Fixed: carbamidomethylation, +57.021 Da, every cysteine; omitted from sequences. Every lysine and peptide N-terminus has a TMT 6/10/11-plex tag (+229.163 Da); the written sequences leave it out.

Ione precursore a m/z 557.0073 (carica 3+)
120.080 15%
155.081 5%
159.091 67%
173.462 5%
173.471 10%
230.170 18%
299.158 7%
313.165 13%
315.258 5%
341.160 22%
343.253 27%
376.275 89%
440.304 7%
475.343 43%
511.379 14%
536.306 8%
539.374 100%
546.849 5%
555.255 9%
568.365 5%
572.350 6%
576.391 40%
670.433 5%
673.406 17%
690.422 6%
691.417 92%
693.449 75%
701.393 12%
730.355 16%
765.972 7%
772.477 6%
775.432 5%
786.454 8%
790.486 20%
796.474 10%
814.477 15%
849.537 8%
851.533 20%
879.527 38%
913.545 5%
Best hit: LPVPGWVDTVK (0.99)
Molecular formula: C74[13C]8H131N15[15N]2O19
Theoretical neutral mass: 1668.0016 Da
Bonds covered: 9 of 10
Source protein: 40S ribosomal protein S19-like protein (CTHT_0071200, G0SFK8)
Protein positions: 29-39
Species: Chaetomium thermophilum
Neutral mass: 1668.000 Da
Fragment matches: 539.374 -> b3+, 691.417 -> y4+, 376.275 -> y1+, 693.449 -> b5+, 159.091 -> W immonium, 475.343 -> y2+, 576.391 -> y3+, 879.527 -> b6+, 343.253 -> b1+, 341.160 -> internal PGW, 851.533 -> a6+, 790.486 -> y5+, 230.170 -> tag ion, 673.406 -> y4-H2O+, 511.379 -> a3+, 555.255 -> internal PGWVD, 440.304 -> b2+, 772.477 -> y5-H2O+, 155.081 -> internal PG, 315.258 -> a1+

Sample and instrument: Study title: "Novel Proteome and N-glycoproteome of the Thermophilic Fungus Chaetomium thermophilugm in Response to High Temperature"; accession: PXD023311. The sample comes from Thermochaetoides thermophila. Sample conditions: strain: CGMCC 3.17990; material: mycelium; medium: CCM medium; time: 3 days growth; temperature: 30, 50 and 55 °C mixed in one TMT set; fraction: 2. The proteins underwent trypsin digestion. These are HCD spectra acquired on Q Exactive Plus.